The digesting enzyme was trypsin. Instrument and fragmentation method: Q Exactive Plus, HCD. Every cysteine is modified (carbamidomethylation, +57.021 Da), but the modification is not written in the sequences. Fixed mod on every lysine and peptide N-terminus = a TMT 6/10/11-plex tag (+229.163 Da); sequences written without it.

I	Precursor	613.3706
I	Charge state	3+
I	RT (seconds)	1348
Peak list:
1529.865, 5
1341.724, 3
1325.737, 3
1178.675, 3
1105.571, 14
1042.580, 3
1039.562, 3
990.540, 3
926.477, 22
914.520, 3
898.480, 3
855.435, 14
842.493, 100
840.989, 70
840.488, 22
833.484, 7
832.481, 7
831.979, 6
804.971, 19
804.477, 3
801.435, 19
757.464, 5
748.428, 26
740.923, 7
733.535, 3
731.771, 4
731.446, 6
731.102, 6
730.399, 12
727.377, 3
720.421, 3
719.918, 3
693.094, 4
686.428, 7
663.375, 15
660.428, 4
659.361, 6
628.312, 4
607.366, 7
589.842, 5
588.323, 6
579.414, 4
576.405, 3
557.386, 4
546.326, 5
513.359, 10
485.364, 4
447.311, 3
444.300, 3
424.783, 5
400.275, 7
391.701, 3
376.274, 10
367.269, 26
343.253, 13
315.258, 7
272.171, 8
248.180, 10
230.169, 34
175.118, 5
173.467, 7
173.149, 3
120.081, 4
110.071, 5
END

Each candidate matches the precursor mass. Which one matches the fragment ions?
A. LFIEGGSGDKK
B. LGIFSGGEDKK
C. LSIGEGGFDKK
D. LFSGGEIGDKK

The answer is B, LGIFSGGEDKK.

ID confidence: 99%
Marked peaks:
376.27 y1
733.54 y2
367.27 y2^2
424.78 y3^2
546.33 y6^2
1178.68 y7
589.84 y7^2
1325.74 y8
663.38 y8^2
719.92 y9^2
748.43 y10^2
343.25 b1
400.28 b2
513.36 b3
660.43 b4
804.48 b6
990.54 b8
1105.57 b9
315.26 a1
485.36 a3
607.37 precursor-18^3
120.08 Imm-F
230.17 tag ion
720.42 y9^2 M+1